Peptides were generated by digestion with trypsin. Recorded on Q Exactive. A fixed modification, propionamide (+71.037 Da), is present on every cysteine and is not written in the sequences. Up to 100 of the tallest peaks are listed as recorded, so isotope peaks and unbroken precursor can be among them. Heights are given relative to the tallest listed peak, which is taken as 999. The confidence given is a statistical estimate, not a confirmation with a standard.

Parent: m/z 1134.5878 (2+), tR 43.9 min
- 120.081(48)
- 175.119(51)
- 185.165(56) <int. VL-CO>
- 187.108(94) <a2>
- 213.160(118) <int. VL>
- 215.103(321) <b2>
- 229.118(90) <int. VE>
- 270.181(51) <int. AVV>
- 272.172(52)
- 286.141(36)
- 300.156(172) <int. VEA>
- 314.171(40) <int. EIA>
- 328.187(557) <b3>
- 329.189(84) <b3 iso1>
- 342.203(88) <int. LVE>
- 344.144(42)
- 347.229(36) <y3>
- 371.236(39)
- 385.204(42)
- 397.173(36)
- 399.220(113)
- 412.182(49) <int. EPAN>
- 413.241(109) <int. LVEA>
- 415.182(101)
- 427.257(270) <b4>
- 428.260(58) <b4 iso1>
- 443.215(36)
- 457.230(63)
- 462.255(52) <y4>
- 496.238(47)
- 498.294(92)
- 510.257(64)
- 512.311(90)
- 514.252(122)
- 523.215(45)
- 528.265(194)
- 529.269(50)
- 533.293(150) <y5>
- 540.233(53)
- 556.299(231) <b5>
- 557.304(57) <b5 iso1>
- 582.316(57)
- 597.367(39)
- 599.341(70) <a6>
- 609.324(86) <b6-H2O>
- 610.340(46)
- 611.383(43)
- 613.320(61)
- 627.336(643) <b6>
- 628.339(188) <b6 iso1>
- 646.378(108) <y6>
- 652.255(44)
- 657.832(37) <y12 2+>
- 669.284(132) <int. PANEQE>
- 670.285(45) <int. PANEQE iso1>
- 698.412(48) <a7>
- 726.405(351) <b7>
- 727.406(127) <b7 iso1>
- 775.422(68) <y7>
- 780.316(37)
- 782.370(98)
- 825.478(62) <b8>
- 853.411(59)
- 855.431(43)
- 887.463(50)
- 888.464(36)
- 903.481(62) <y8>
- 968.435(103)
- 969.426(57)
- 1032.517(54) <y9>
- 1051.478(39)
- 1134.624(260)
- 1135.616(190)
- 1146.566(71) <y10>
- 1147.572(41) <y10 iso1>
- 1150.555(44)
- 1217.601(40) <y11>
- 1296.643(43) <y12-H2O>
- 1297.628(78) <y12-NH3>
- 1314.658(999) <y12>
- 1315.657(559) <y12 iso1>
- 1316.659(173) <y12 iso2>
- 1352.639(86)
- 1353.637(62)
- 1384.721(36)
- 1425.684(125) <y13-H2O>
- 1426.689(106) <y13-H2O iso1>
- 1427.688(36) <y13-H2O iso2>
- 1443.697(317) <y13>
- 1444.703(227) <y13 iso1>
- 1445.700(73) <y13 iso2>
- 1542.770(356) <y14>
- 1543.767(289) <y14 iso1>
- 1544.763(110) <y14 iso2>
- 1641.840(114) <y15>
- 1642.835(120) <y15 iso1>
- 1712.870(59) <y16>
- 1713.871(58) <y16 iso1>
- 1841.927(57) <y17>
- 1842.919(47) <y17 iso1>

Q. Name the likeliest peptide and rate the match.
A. DVLVEAVVEPANEQEIADTVK [0.99]

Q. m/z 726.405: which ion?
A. Assignment for m/z 726.405: b7, i.e. the first 7 residues (DVLVEAV), charge 1+.

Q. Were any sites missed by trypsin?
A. None present.